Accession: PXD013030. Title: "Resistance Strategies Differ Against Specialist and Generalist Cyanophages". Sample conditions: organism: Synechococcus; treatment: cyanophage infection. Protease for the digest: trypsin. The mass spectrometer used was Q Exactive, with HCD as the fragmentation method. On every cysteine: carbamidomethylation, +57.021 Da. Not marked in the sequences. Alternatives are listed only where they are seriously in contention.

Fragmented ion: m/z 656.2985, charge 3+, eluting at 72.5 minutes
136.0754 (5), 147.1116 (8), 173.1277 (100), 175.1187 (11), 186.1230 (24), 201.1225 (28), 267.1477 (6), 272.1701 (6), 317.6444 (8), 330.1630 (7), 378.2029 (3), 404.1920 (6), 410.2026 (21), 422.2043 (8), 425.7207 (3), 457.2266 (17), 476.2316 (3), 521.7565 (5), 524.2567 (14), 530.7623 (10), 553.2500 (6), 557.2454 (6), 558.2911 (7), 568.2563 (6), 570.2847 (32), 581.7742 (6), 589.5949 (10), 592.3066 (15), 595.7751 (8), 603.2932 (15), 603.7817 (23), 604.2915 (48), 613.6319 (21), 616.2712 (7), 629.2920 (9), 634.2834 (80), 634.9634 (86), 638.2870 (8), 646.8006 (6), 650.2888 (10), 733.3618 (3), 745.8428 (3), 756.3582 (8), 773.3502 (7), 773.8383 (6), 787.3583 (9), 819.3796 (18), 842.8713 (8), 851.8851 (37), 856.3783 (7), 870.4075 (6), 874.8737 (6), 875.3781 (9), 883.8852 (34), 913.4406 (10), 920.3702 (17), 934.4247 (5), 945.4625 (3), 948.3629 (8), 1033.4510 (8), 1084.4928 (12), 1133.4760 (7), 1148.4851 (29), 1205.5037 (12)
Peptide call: SIEM(ox)GRDDLDGKPDQM(ox)K [0.99]
PTMs: oxidation on M4 and oxidation on M16; Formula: C78H131N23O32S2; Theoretical neutral mass: 1965.8772 Da; Intensity explained: 65%; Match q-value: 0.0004; Stretches of unproven order: S1-I2, G5-D7, P13-D14, Q15-M16
Marked peaks: {"173.1277": "a2", "634.9634": "parent-CH4SO^3", "634.2834": "y5", "851.8851": "y15-CH4SO^2", "883.8852": "y15^2", "570.2847": "y5-CH4SO", "1148.4851": "b10", "201.1225": "b2", "186.1230": "internal-GK", "410.2026": "y7^2", "920.3702": "b8", "524.2567": "y9^2", "1205.5037": "b11", "650.2888": "parent-H2O^3", "589.5949": "y15^3", "875.3781": "y15-NH3^2", "147.1116": "y1", "1033.4510": "b9", "422.2043": "y3", "317.6444": "y5^2", "773.3502": "b14^2", "856.3783": "b8-CH4SO", "330.1630": "b3", "616.2712": "y5-H2O", "404.1920": "y3-H2O", "874.8737": "y15-H2O^2", "581.7742": "y10^2", "934.4247": "y8", "745.8428": "y13^2", "378.2029": "y7-CH4SO^2"}